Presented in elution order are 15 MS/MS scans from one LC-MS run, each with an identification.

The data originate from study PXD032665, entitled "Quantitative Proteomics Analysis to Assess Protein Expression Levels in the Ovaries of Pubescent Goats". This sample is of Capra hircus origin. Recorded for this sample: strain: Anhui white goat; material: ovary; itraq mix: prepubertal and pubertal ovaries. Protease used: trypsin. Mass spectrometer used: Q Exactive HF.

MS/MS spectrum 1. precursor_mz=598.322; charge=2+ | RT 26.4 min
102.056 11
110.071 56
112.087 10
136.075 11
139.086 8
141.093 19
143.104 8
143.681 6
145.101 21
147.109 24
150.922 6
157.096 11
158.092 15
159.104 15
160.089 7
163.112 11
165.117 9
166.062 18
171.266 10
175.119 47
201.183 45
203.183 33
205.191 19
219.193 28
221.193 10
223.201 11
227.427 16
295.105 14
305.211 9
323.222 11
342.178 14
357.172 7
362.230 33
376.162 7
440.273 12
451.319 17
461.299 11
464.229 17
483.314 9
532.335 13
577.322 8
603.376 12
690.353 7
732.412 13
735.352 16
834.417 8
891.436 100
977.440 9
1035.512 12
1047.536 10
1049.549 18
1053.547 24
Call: [+304.2054]-GVAAEASMR (0.99)
PTMs: an iTRAQ 8-plex tag on the N-terminus
Bonds covered: 6 of 8
Neutral mass: 1194.629 Da
Residues whose order the peaks leave open: A6-M8
Assigned peaks: 102.056 -> imm. E; 112.087 -> imm. R-NH3; 158.092 -> y1-NH3; 175.119 -> y1; 305.211 -> cleaved tag; 362.230 -> b1; 376.162 -> y3-NH3; 461.299 -> b2; 464.229 -> y4; 532.335 -> b3; 603.376 -> b4; 732.412 -> b5; 735.352 -> y7; 834.417 -> y8

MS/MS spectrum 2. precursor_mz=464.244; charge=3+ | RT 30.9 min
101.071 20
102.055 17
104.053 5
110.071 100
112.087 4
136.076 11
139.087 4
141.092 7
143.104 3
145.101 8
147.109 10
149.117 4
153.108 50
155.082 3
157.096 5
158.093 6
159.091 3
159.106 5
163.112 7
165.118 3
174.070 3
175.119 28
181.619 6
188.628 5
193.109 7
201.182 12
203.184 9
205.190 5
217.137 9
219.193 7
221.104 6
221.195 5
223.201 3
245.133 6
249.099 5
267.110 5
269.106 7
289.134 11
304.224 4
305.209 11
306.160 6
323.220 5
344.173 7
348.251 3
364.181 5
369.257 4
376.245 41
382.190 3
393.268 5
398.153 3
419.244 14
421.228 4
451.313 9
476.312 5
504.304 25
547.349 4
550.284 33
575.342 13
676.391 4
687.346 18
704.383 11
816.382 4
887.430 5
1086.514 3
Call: [+304.2054]-AQAEHMLMR (0.99)
PTMs: an iTRAQ 8-plex tag on the N-terminus
Bonds covered: 8 of 8
Neutral mass: 1389.710 Da
Residues whose order the peaks leave open: none
Assigned peaks: 101.071 -> imm. Q; 102.055 -> imm. E; 104.053 -> imm. M; 110.071 -> imm. H; 112.087 -> imm. R-NH3; 158.093 -> y1-NH3; 175.119 -> y1; 217.137 -> int. ML-CO; 245.133 -> int. ML; 249.099 -> int. EH-H2O; 267.110 -> int. EH; 269.106 -> int. HM; 289.134 -> y2-NH3; 306.160 -> y2; 344.173 -> y5^2+; 348.251 -> a1; 376.245 -> b1; 382.190 -> int. HML; 419.244 -> y3; 421.228 -> b5^2+; 476.312 -> a2; 504.304 -> b2; 547.349 -> a3; 550.284 -> y4; 575.342 -> b3; 676.391 -> a4; 687.346 -> y5; 704.383 -> b4; 816.382 -> y6; 887.430 -> y7

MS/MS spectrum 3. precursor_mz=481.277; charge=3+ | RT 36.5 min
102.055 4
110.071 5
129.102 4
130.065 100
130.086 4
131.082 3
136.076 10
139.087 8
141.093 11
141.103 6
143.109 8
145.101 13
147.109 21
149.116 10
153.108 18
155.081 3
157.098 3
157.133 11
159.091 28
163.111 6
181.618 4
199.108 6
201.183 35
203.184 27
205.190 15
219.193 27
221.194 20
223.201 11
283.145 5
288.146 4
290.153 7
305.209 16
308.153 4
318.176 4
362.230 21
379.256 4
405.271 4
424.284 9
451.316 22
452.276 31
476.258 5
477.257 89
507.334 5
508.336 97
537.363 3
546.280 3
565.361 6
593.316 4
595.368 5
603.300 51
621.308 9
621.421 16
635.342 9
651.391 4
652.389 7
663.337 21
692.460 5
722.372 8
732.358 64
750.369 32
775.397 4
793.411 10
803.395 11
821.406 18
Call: [+304.2054]-GDWSALGK[+304.2054] (0.99)
PTMs: an iTRAQ 8-plex tag on the N-terminus and an iTRAQ 8-plex tag on K8
Bonds covered: 7 of 7
Neutral mass: 1440.809 Da
Residues whose order the peaks leave open: none
Assigned peaks: 159.091 -> imm. W; 305.209 -> cleaved tag; 362.230 -> b1; 451.316 -> y1; 477.257 -> b2; 508.336 -> y2; 621.421 -> y3; 635.342 -> a3; 663.337 -> b3; 692.460 -> y4; 722.372 -> a4; 732.358 -> b4-H2O; 750.369 -> b4; 793.411 -> a5; 803.395 -> b5-H2O; 821.406 -> b5

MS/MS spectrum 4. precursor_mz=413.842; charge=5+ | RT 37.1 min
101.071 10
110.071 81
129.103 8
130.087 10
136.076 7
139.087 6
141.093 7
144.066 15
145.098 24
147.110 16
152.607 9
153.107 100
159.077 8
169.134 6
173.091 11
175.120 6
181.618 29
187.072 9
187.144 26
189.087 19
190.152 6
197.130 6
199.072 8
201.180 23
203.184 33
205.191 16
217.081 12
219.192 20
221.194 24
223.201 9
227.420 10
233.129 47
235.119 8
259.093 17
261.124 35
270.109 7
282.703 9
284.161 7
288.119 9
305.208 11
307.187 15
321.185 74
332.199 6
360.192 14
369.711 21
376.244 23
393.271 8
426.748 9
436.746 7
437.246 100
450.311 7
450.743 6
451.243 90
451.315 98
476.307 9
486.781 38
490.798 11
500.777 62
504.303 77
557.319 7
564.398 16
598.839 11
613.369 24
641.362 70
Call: [+304.2054]-AQHPYVLTADTLK[+304.2054] (0.99)
PTMs: an iTRAQ 8-plex tag on the N-terminus and an iTRAQ 8-plex tag on K13
Bonds covered: 9 of 12
Neutral mass: 2064.174 Da
Residues whose order the peaks leave open: T8-T11
Assigned peaks: 101.071 -> imm. Q; 110.071 -> imm. H; 136.076 -> imm. Y; 159.077 -> int. AD-CO; 173.091 -> int. TA; 187.072 -> int. AD; 189.087 -> int. DT-CO; 199.072 -> int. DT-H2O; 217.081 -> int. DT; 233.129 -> int. PY-CO; 235.119 -> int. HP; 261.124 -> int. PY; 270.109 -> int. TAD-H2O; 282.703 -> y2^2+; 288.119 -> int. TAD; 321.185 -> b3^2+; 360.192 -> int. PYV; 369.711 -> b4^2+; 376.244 -> b1; 451.243 -> b5^2+; 451.315 -> y1; 476.307 -> a2; 500.777 -> b6^2+; 504.303 -> b2; 557.319 -> b7^2+; 564.398 -> y2; 598.839 -> b8-H2O^2+; 613.369 -> a3; 641.362 -> b3

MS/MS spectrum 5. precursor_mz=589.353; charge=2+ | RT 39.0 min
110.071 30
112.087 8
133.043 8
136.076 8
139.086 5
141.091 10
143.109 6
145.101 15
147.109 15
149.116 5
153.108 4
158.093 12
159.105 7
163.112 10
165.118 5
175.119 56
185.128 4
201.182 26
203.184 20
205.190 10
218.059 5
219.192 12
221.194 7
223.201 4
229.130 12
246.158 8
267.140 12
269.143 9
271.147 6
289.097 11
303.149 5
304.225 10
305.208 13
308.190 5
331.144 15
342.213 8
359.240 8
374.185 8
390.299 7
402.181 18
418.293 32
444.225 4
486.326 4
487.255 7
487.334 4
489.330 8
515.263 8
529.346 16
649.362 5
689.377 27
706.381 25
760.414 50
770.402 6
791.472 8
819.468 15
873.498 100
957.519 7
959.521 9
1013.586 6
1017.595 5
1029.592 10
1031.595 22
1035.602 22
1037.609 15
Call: [+304.2054]-LAC[+57.0215]GIIAR (0.99)
PTMs: an iTRAQ 8-plex tag on the N-terminus and carbamidomethylation on C3
Bonds covered: 7 of 7
Neutral mass: 1176.691 Da
Residues whose order the peaks leave open: none
Assigned peaks: 112.087 -> imm. R-NH3; 133.043 -> imm. C(cam); 158.093 -> y1-NH3; 175.119 -> y1; 229.130 -> y2-NH3; 246.158 -> y2; 289.097 -> int. AC[+57.0215]G; 331.144 -> int. C[+57.0215]GI; 342.213 -> y3-NH3; 359.240 -> y3; 390.299 -> a1; 402.181 -> int. AC[+57.0215]GI; 418.293 -> b1; 444.225 -> int. C[+57.0215]GII; 489.330 -> b2; 529.346 -> y5; 649.362 -> b3; 689.377 -> y6; 706.381 -> b4; 760.414 -> y7; 791.472 -> a5; 819.468 -> b5

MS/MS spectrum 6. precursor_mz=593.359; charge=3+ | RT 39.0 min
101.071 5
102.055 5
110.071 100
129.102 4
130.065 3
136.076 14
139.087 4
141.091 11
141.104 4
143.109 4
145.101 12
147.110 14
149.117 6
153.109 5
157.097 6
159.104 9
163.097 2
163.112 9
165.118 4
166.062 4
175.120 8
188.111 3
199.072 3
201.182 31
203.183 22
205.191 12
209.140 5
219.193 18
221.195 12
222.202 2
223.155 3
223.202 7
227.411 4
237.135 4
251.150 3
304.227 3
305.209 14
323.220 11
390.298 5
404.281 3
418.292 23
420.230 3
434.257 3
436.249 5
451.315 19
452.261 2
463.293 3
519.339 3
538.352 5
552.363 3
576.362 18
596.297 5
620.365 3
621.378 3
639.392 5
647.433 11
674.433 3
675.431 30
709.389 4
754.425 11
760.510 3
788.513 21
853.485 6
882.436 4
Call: [+304.2054]-LTGVIHVDTSK[+304.2054] (0.99)
PTMs: an iTRAQ 8-plex tag on the N-terminus and an iTRAQ 8-plex tag on K11
Bonds covered: 10 of 10
Neutral mass: 1777.055 Da
Residues whose order the peaks leave open: none
Assigned peaks: 110.071 -> imm. H; 129.102 -> int. GV-CO; 157.097 -> int. GV; 209.140 -> int. HV-CO; 223.155 -> int. IH-CO; 237.135 -> int. HV; 251.150 -> int. IH; 305.209 -> cleaved tag; 390.298 -> a1; 418.292 -> b1; 451.315 -> y1; 463.293 -> b6^2+; 519.339 -> b2; 538.352 -> y2; 576.362 -> b3; 621.378 -> y3-H2O; 639.392 -> y3; 647.433 -> a4; 675.431 -> b4; 754.425 -> y4; 788.513 -> b5; 853.485 -> y5

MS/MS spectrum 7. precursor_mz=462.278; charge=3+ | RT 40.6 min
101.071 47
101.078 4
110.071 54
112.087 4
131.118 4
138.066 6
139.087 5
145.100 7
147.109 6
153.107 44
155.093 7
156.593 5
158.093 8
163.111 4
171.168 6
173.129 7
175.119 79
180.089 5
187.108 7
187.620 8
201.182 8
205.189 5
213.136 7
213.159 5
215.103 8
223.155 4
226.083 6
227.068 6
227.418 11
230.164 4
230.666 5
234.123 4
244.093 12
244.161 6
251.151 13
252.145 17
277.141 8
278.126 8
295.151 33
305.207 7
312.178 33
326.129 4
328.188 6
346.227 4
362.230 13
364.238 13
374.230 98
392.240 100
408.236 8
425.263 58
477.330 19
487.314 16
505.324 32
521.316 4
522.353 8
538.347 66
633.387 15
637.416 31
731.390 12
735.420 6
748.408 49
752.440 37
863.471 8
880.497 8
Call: [+304.2054]-SLQDVLLHR (0.99)
PTMs: an iTRAQ 8-plex tag on the N-terminus
Bonds covered: 8 of 8
Neutral mass: 1383.812 Da
Residues whose order the peaks leave open: none
Assigned peaks: 101.071 -> imm. Q; 110.071 -> imm. H; 112.087 -> imm. R-NH3; 156.593 -> y2^2+; 158.093 -> y1-NH3; 175.119 -> y1; 187.108 -> int. DV-CO; 213.136 -> y3^2+; 213.159 -> int. VL; 215.103 -> int. DV; 223.155 -> int. LH-CO; 244.093 -> int. QD; 251.151 -> int. LH; 295.151 -> y2-NH3; 312.178 -> y2; 328.188 -> int. DVL; 392.240 -> b1; 408.236 -> y3-NH3; 425.263 -> y3; 477.330 -> a2; 487.314 -> b2-H2O; 505.324 -> b2; 521.316 -> y4-NH3; 538.347 -> y4; 633.387 -> b3; 637.416 -> y5; 731.390 -> b4-NH3; 735.420 -> y6-NH3; 748.408 -> b4; 752.440 -> y6; 863.471 -> y7-NH3; 880.497 -> y7

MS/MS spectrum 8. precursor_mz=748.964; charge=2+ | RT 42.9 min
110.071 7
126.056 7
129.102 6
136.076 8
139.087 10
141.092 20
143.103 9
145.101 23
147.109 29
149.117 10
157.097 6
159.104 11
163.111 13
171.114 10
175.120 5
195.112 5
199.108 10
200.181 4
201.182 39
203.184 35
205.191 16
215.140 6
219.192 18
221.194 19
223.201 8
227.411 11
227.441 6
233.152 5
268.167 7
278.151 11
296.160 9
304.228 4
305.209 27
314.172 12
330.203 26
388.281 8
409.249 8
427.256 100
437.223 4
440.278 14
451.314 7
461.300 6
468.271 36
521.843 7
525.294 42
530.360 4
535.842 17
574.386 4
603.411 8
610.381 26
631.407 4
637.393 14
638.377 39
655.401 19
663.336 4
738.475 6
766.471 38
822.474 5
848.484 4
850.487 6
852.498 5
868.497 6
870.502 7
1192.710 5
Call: [+304.2054]-YGLK[+304.2054]PPTL (0.98)
PTMs: an iTRAQ 8-plex tag on the N-terminus and an iTRAQ 8-plex tag on K4
Bonds covered: 6 of 7
Neutral mass: 1495.913 Da
Residues whose order the peaks leave open: T7-L8
Assigned peaks: 136.076 -> imm. Y; 215.140 -> y2-H2O; 233.152 -> y2; 278.151 -> int. PPT-H2O; 296.160 -> int. PPT; 305.209 -> cleaved tag; 330.203 -> y3; 409.249 -> y4-H2O; 427.256 -> y4; 440.278 -> a1; 468.271 -> b1; 525.294 -> b2; 535.842 -> b4^2+; 603.411 -> int. GLK[+304.2054]; 610.381 -> a3; 638.377 -> b3

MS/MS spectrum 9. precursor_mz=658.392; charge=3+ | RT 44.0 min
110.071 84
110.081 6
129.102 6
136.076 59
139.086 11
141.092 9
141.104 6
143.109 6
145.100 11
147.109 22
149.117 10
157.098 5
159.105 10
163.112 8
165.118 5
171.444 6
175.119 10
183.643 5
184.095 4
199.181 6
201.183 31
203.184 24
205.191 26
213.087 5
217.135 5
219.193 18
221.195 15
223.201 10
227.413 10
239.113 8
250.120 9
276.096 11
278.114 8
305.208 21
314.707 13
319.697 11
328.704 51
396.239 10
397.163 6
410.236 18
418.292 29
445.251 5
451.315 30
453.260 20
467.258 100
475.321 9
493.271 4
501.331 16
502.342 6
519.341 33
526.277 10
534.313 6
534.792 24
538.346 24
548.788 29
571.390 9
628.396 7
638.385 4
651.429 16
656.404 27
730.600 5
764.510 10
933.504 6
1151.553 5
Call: [+304.2054]-ITHYNYLILSK[+304.2054] (0.99)
PTMs: an iTRAQ 8-plex tag on the N-terminus and an iTRAQ 8-plex tag on K11
Bonds covered: 10 of 10
Neutral mass: 1972.154 Da
Residues whose order the peaks leave open: none
Assigned peaks: 110.071 -> imm. H; 136.076 -> imm. Y; 239.113 -> int. TH; 278.114 -> int. YN; 319.697 -> b3-H2O^2+; 328.704 -> b3^2+; 410.236 -> b4^2+; 418.292 -> b1; 451.315 -> y1; 467.258 -> b5^2+; 501.331 -> b2-H2O; 519.341 -> b2; 538.346 -> y2; 548.788 -> b6^2+; 628.396 -> a3; 638.385 -> b3-H2O; 651.429 -> y3; 656.404 -> b3; 764.510 -> y4; 933.504 -> b5

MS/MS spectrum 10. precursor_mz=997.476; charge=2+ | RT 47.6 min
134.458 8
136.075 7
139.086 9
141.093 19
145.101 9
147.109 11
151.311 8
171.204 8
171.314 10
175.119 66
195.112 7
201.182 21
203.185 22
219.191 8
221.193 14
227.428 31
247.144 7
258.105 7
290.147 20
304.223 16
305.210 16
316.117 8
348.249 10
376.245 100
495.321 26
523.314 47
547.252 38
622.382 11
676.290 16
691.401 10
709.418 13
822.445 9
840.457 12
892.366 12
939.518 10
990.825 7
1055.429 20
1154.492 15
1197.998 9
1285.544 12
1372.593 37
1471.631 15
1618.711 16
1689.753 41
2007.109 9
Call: [+304.2054]-AFVSMVYSEEGAEDR (0.99)
PTMs: an iTRAQ 8-plex tag on the N-terminus
Bonds covered: 11 of 14
Neutral mass: 1992.937 Da
Residues whose order the peaks leave open: S8-E9, G11-E13
Assigned peaks: 136.075 -> imm. Y; 175.119 -> y1; 247.144 -> int. FV; 290.147 -> y2; 305.210 -> cleaved tag; 316.117 -> int. EEG; 348.249 -> a1; 376.245 -> b1; 495.321 -> a2; 523.314 -> b2; 547.252 -> y5; 622.382 -> b3; 676.290 -> y6; 691.401 -> b4-H2O; 709.418 -> b4; 822.445 -> b5-H2O; 840.457 -> b5; 892.366 -> y8; 939.518 -> b6; 1055.429 -> y9; 1154.492 -> y10; 1285.544 -> y11; 1372.593 -> y12; 1471.631 -> y13; 1618.711 -> y14

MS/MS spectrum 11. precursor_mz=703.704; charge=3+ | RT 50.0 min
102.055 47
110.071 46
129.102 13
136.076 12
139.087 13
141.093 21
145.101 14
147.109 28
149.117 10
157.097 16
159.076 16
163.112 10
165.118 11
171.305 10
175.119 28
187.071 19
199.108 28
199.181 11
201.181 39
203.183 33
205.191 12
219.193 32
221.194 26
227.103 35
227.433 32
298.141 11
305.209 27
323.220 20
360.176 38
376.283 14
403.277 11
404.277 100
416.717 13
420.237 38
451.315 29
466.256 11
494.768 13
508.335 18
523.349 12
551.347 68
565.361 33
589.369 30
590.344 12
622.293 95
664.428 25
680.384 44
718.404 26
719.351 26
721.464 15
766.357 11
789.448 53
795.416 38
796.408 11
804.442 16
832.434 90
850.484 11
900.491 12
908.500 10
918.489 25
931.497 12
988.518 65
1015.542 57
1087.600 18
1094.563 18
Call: [+304.2054]-VFIGEEDPEAESLTLR (0.99)
PTMs: an iTRAQ 8-plex tag on the N-terminus
Bonds covered: 11 of 15
Neutral mass: 2108.090 Da
Residues whose order the peaks leave open: E6-D7, S12-L15
Assigned peaks: 102.055 -> imm. E; 175.119 -> y1; 298.141 -> int. PEA; 376.283 -> a1; 404.277 -> b1; 523.349 -> a2; 551.347 -> b2; 589.369 -> y5; 664.428 -> b3; 718.404 -> y6; 721.464 -> b4; 789.448 -> y7; 850.484 -> b5; 900.491 -> y8-H2O; 918.489 -> y8; 1015.542 -> y9; 1094.563 -> b7

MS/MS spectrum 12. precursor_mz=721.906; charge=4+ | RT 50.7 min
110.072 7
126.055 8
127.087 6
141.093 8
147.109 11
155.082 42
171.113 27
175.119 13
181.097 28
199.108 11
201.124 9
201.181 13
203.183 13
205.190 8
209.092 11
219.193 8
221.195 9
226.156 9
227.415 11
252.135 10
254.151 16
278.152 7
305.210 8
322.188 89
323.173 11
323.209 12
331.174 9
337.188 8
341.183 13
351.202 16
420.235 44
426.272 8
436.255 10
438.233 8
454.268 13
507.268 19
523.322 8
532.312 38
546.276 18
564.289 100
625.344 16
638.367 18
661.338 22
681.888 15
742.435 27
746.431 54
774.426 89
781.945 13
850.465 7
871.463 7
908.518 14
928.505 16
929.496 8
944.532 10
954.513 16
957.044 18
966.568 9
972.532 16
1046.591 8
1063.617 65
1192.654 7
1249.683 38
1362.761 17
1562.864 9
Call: [+304.2054]-DSGPLPTPPGVSLLGEPPK[+304.2054]DFR (0.99)
PTMs: an iTRAQ 8-plex tag on the N-terminus and an iTRAQ 8-plex tag on K19
Bonds covered: 15 of 21
Neutral mass: 2883.595 Da
Residues whose order the peaks leave open: P6-T7, P9-V11, S12-L13, P18-D20
Assigned peaks: 127.087 -> int. GP-CO; 155.082 -> int. GP; 171.113 -> int. LG; 175.119 -> y1; 181.097 -> int. PT-H2O; 199.108 -> int. PT; 201.124 -> int. SL; 252.135 -> int. PPG; 254.151 -> int. PGV; 305.210 -> cleaved tag; 322.188 -> y2; 341.183 -> int. PGVS; 351.202 -> int. PPGV; 420.235 -> b1; 438.233 -> int. PPGVS; 454.268 -> int. PGVSL; 507.268 -> b2; 532.312 -> y6^2+; 546.276 -> b3-H2O; 564.289 -> b3; 625.344 -> y8^2+; 638.367 -> y15^3+; 661.338 -> b4; 681.888 -> y9^2+; 742.435 -> int. PPK[+304.2054]D; 746.431 -> a5; 774.426 -> b5; 781.945 -> y11^2+; 908.518 -> y14^2+; 944.532 -> a7; 954.513 -> b7-H2O; 957.044 -> y15^2+; 966.568 -> y5; 972.532 -> b7; 1046.591 -> y6-NH3; 1063.617 -> y6; 1192.654 -> y7; 1249.683 -> y8; 1362.761 -> y9; 1562.864 -> y11

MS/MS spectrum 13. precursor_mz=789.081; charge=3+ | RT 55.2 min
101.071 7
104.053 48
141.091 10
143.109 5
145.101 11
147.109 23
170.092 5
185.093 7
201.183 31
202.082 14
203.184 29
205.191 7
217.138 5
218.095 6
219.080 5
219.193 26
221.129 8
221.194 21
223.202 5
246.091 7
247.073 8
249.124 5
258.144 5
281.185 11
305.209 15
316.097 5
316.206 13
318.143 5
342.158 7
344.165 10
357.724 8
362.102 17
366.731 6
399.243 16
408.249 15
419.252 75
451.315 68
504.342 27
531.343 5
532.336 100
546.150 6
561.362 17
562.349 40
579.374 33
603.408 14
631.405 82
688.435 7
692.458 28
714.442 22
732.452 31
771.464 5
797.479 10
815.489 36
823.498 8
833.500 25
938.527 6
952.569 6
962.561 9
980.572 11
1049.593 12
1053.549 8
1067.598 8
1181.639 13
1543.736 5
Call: [+304.2054]-NLVTTFSNMDDMLQK[+304.2054] (0.99)
PTMs: an iTRAQ 8-plex tag on the N-terminus and an iTRAQ 8-plex tag on K15
Bonds covered: 14 of 14
Neutral mass: 2364.221 Da
Residues whose order the peaks leave open: none
Assigned peaks: 101.071 -> imm. Q; 104.053 -> imm. M; 202.082 -> int. SN; 218.095 -> int. NM-CO; 219.080 -> int. MD-CO; 221.129 -> int. TF-CO; 246.091 -> int. NM; 247.073 -> int. MD; 249.124 -> int. TF; 305.209 -> cleaved tag; 362.102 -> int. MDD; 419.252 -> b1; 451.315 -> y1; 504.342 -> a2; 532.336 -> b2; 561.362 -> y2-H2O; 562.349 -> y2-NH3; 579.374 -> y2; 603.408 -> a3; 631.405 -> b3; 692.458 -> y3; 714.442 -> b4-H2O; 732.452 -> b4; 815.489 -> b5-H2O; 823.498 -> y4; 833.500 -> b5; 938.527 -> y5; 952.569 -> a6; 962.561 -> b6-H2O; 980.572 -> b6; 1049.593 -> b7-H2O; 1053.549 -> y6; 1067.598 -> b7; 1181.639 -> b8

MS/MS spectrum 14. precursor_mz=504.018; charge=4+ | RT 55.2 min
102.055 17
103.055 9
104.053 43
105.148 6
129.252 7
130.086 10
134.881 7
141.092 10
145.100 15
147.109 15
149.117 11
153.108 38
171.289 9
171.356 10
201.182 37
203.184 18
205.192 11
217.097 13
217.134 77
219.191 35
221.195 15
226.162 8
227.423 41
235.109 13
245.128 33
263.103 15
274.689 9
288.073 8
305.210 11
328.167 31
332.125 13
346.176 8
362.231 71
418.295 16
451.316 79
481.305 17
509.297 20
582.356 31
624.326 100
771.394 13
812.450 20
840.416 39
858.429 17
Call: [+304.2054]-GFDFSVPFTEMK[+304.2054] (0.99)
PTMs: an iTRAQ 8-plex tag on the N-terminus and an iTRAQ 8-plex tag on K12
Bonds covered: 8 of 11
Neutral mass: 2012.043 Da
Residues whose order the peaks leave open: V6-F8, T9-E10
Assigned peaks: 102.055 -> imm. E; 104.053 -> imm. M; 217.097 -> int. FS-H2O; 217.134 -> int. PF-CO; 226.162 -> y1^2+; 235.109 -> int. FS; 245.128 -> int. PF; 263.103 -> int. FD; 305.210 -> cleaved tag; 346.176 -> int. PFT; 362.231 -> b1; 451.316 -> y1; 481.305 -> a2; 509.297 -> b2; 582.356 -> y2; 624.326 -> b3; 771.394 -> b4; 812.450 -> y4; 840.416 -> b5-H2O; 858.429 -> b5

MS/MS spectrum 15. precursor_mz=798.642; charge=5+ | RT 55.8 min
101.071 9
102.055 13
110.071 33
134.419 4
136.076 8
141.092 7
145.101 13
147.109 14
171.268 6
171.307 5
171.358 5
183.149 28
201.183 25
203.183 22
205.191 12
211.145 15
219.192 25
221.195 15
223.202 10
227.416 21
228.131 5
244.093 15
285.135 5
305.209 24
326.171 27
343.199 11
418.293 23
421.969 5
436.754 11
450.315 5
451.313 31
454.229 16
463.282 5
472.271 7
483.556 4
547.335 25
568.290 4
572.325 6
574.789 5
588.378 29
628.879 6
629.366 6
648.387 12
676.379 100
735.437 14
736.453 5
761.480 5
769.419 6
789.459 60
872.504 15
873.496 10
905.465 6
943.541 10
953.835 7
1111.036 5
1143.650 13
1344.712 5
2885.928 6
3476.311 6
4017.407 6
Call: [+304.2054]-IEEIPLDQVDIDK[+304.2054]ENEMLITVAHFHK[+304.2054] (0.90)
PTMs: an iTRAQ 8-plex tag on the N-terminus, an iTRAQ 8-plex tag on K13 and an iTRAQ 8-plex tag on K26
Bonds covered: 11 of 25
Neutral mass: 3988.174 Da
Residues whose order the peaks leave open: P5-L18, T20-V21
Assigned peaks: 101.071 -> imm. Q; 102.055 -> imm. E; 110.071 -> imm. H; 228.131 -> int. QV; 244.093 -> int. DQ; 285.135 -> int. HF; 305.209 -> cleaved tag; 326.171 -> int. PLD; 418.293 -> b1; 436.754 -> y4^2+; 451.313 -> y1; 454.229 -> int. PLDQ; 472.271 -> y5^2+; 547.335 -> b2; 572.325 -> y7^2+; 588.378 -> y2; 628.879 -> y8^2+; 648.387 -> a3; 676.379 -> b3; 735.437 -> y3; 789.459 -> b4; 872.504 -> y4; 943.541 -> y5; 1143.650 -> y7